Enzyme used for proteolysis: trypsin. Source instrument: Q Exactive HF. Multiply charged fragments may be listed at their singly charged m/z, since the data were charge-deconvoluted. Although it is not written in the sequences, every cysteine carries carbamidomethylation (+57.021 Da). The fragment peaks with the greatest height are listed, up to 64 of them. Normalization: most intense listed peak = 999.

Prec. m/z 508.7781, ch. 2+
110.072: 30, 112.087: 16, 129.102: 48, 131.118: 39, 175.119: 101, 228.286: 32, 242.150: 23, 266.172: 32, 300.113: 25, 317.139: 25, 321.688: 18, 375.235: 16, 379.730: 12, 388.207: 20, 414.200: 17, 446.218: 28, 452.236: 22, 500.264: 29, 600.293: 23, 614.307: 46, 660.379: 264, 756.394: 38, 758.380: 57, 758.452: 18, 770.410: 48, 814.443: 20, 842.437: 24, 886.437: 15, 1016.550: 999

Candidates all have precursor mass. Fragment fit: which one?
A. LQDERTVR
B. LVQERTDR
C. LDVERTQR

The answer is A.

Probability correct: 0.99
Peaks accounted for: 175.12 y1+; 375.24 y3+; 266.17 y4++; 660.38 y5+; 388.21 y6++; 452.24 y7++; 242.15 b2+; 842.44 b7+; 321.69 y5-H2O++; 758.38 y6-NH3+; 886.44 y7-NH3+; 814.44 a7+; 500.26 p-NH3++; 1016.55 p+; 112.09 imm(R-NH3)